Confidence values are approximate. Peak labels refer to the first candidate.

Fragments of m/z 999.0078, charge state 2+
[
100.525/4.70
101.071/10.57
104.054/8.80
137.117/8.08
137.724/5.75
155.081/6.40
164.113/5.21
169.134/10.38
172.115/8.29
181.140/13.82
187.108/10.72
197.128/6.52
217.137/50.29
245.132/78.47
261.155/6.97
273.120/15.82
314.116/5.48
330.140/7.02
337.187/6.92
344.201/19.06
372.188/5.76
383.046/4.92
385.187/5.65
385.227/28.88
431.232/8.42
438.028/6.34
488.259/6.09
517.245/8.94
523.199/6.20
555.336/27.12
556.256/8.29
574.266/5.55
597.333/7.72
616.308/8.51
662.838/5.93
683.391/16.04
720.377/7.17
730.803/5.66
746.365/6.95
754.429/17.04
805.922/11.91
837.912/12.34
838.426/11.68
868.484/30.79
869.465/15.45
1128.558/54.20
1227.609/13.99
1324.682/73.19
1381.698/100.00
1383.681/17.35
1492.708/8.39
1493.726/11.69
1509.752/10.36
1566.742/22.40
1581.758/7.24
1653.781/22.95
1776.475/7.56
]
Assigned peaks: y1 +R(+6.02) at 181.140; y3 +GF at 385.227; y5 +GL at 555.336; y6 +Q at 683.391; y7 +A at 754.429; y8 +N at 868.484; y10 +ME at 1128.558; y11 +V at 1227.609; y12 +P at 1324.682; y12^2 at 662.838; y13 +G at 1381.698; y14 +Q at 1509.752; y16 +SG at 1653.781; b2 +ML at 245.132; b3 +V at 344.201; b4 +S at 431.232; b5 +G at 488.259; b6 +Q at 616.308; b9 +GPV at 869.465; y1-NH3 at 164.113; y14-NH3 at 1492.708; y14-H2O^2 at 746.365; a2 at 217.137; int GP at 155.081; int PV-CO at 169.134; int VS at 187.108; int PV at 197.128; int SGQ at 273.120; int SGQG at 330.140; int VSGQ at 372.188; immonium Q at 101.071; immonium M at 104.054
Suggested sequence: MLVSGQGPVMENAQGLGFR(+6.02)
Posterior probability: 99%
PTMs: a heavy SILAC label on R19
Calculated monoisotopic mass: 1995.9966 Da
Intensity explained: 77%
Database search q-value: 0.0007
Source protein: Haloacid dehalogenase-like hydrolase domain-containing 5 (HDHD5, Q9BXW7)

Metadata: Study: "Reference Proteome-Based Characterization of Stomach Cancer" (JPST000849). The sample analysed here came from Homo sapiens. Experimental condition: strain: SNU-1; material: cells; health: stomach cancer; fraction: fraction 7. The protease here was trypsin. The fragmentation method was HCD, and the measurements were made on Q Exactive.